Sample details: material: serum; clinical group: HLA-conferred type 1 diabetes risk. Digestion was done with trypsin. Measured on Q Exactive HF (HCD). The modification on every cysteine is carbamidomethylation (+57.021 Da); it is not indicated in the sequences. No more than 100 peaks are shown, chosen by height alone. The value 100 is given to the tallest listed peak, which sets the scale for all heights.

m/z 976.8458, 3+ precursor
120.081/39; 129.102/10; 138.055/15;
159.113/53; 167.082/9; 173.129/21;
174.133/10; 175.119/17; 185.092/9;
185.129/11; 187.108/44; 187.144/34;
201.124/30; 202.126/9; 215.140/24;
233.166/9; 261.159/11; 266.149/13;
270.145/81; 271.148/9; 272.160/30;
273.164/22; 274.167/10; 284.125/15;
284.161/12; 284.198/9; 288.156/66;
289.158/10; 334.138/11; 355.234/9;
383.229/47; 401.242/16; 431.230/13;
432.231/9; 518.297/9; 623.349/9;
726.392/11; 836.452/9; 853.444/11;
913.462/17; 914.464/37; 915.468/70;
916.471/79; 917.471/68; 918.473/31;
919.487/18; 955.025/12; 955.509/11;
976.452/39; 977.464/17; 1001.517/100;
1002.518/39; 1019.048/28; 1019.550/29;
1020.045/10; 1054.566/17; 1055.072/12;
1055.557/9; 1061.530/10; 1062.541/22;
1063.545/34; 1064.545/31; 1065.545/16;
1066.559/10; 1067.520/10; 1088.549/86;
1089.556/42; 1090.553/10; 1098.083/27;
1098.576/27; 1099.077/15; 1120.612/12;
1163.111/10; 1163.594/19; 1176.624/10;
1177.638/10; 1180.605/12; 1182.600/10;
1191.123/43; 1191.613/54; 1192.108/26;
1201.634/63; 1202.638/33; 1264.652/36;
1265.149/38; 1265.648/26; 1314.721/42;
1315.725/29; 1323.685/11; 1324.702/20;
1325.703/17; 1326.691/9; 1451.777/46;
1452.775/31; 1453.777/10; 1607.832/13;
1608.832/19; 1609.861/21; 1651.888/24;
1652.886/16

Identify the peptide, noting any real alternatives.
SVTLFGESAGAASVSLHLLSPGSHSLFTR
Confidence: almost certain
Alternative assignments: none

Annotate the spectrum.
120.081  Imm-F
159.113  a2
167.082  int. SP-H2O
173.129  int. VT-CO
175.119  y1
185.092  int. SP
187.108  b2
187.144  int. TL-CO
201.124  int. VT
202.126  int. VT iso1
215.140  int. TL
233.166  int. LF-CO
261.159  int. LF
270.145  b3-H2O
271.148  b3-H2O iso1
288.156  b3
289.158  b3 iso1
334.138  int. FGE
383.229  b4-H2O
401.242  b4
623.349  y5
726.392  y13^2
955.025  y18^2
955.509  b20-H2O^2
1001.517  y9
1002.518  y9 iso1
1019.048  y20^2
1019.550  y20^2 iso1
1020.045  y20^2 iso2
1054.566  y21^2
1055.072  y21^2 iso1
1088.549  y10
1089.556  y10 iso1
1090.553  y10 iso2
1098.083  y22^2
1098.576  y22^2 iso1
1099.077  y22^2 iso2
1182.600  y24-NH3^2
1191.123  y24^2
1201.634  y11
1202.638  y11 iso1
1264.652  y25^2
1265.149  y25^2 iso1
1265.648  y25^2 iso2
1314.721  y12
1315.725  y12 iso1
1451.777  y13
1452.775  y13 iso1
1453.777  y13 iso2
1651.888  y15
1652.886  y15 iso1

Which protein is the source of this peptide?
Cholinesterase (BCHE, P06276), residues 219 to 247.

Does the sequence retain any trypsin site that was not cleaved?
Missed cleavages: none.

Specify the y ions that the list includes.
y1, y5, y9, y10, y11, y12, y13, y15, y18, y20, y21, y22, y24 and y25.